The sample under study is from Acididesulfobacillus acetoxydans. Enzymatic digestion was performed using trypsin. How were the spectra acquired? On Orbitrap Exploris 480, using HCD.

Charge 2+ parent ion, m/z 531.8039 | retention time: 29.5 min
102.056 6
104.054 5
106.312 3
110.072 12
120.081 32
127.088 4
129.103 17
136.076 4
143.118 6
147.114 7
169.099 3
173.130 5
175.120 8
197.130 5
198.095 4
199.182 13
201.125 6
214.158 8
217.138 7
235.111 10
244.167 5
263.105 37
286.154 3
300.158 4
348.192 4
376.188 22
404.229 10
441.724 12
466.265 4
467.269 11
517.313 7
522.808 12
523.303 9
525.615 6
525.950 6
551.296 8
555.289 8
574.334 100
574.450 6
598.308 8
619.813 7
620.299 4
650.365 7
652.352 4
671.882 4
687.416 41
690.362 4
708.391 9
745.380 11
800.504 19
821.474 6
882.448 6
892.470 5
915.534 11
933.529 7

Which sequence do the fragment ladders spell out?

The 2+ precursor at m/z 531.8039 corresponds to a neutral mass of 1061.593 Da.

y ions in order from the C-terminus, measured from water plus a proton (19.018):
y1 175.120: +156.102 = R
y3 404.229: +229.109 = possibly Q + T (order not shown)
y4 517.313: +113.084 = L/I
y5 574.334: +57.021 = G
y6 687.416: +113.082 = L/I
y7 800.504: +113.088 = L/I
y8 915.534: +115.030 = D
MH+ - last y ion: 147.07 = F

b series read N-terminus first; origin at a proton (1.007):
b2 263.105: +262.098 = possibly D + F, or M + M (order not shown)
b3 376.188: +113.083 = L/I

Partial sequence: FDLLGL(229.109 Da)R. L stands for leucine or isoleucine, which have the same mass.

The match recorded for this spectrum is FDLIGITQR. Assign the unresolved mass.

229.109 Da is TQ, whose residues add up to 229.106.
The whole peptide comes to 1061.587 Da, against 1061.593 measured.

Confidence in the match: very high
Assignments:
ion	m/z
imm F	120.081
y1	175.120
a2	235.111
b2	263.105
y2-NH3	286.154
a3	348.192
b3	376.188
y3	404.229
y4	517.313
y5	574.334
y6	687.416
y7	800.504
y8	915.534